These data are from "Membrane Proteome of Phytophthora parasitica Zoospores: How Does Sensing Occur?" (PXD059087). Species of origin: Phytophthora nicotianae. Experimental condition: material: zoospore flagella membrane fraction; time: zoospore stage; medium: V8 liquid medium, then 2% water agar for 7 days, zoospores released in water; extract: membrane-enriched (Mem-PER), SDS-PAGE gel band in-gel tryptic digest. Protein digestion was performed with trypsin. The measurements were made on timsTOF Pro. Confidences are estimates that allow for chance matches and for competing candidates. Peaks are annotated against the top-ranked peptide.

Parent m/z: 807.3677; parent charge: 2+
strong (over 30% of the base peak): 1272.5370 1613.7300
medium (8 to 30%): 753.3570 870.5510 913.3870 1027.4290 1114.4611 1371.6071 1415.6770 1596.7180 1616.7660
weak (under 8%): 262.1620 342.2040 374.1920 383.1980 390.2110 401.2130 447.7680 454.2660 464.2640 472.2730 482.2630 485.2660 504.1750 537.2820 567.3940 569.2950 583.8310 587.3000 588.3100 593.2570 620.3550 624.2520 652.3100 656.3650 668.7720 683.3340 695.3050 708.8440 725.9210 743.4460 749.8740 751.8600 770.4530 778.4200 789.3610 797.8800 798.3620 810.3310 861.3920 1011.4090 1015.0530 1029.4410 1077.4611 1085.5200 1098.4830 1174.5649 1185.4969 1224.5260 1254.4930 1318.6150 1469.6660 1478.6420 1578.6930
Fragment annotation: [(1613.7300, "parent"), (1272.5370, "y11"), (1371.6071, "y12"), (1114.4611, "y9"), (1027.4290, "y8"), (913.3870, "y7"), (753.3570, "y6"), (537.2820, "y4"), (798.3620, "parent-H2O(2+)"), (1185.4969, "y10"), (652.3100, "y5"), (390.2110, "y3"), (342.2040, "b3"), (861.3920, "b8"), (593.2570, "y10(2+)"), (1077.4611, "b10"), (1224.5260, "b11"), (482.2630, "b5-H2O"), (569.2950, "b6-H2O"), (587.3000, "b6"), (683.3340, "b7-H2O")]
Peptide matches:
1. ELVSASNC(cam)TDFQSR [near certain, 99%]
Precursor mass error: +3.5 ppm; Cleavages seen: 10 of 13; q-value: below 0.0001